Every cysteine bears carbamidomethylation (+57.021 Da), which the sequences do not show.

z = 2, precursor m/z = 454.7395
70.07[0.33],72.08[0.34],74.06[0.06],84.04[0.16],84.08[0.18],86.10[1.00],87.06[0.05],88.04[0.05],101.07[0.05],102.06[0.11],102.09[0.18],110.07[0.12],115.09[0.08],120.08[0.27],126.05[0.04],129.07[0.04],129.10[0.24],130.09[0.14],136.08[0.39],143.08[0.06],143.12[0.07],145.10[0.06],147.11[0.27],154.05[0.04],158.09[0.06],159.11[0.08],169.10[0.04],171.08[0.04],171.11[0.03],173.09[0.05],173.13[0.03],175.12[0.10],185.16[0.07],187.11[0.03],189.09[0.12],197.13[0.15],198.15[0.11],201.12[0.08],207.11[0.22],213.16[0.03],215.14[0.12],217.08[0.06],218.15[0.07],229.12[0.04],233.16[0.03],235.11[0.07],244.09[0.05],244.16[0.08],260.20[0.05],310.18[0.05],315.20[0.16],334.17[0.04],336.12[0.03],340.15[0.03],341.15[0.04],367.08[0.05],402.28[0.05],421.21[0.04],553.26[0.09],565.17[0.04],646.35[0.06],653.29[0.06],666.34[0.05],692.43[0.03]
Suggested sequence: ELLDQYK [95%]
Mods: none | Chemical formula: C41H65N9O14 | Theoretical neutral mass: 907.4651 Da | Precursor neutral mass: 907.464 Da
What each peak is: {"147.11": "y1", "310.18": "y2", "553.26": "y4", "666.34": "y5", "129.10": "y1-H2O", "130.09": "y1-NH3", "421.21": "y3-NH3", "102.06": "a1", "215.14": "a2", "84.04": "E-H2O immonium", "84.08": "K-NH3 immonium", "86.10": "L/I immonium", "88.04": "D immonium", "101.07": "Q immonium", "136.08": "Y immonium"}

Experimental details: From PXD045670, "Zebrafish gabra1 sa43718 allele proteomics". Sample species: Danio rerio. Conditions of this sample: material: whole brain homogenate. Digestion of the proteins employed trypsin. Spectra were acquired on Q Exactive.